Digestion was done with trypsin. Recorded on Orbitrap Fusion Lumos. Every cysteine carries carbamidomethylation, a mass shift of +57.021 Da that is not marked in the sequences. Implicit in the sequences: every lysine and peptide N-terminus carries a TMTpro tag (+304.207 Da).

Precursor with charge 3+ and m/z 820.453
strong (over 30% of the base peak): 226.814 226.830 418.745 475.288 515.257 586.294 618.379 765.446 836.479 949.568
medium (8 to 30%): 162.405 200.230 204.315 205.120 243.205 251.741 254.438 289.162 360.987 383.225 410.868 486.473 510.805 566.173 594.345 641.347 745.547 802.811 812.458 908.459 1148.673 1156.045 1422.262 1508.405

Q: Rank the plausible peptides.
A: EAIFALAQIEQELIAPENR
Est. probability: 99%

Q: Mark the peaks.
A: 289.162 is y2; 515.257 is y4; 586.294 is y5; 618.379 is b3; 765.446 is b4; 812.458 is y7; 836.479 is b5; 949.568 is b6; 1148.673 is b8

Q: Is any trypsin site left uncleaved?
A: No missed cleavages.

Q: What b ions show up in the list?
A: b3, b4, b5, b6 and b8.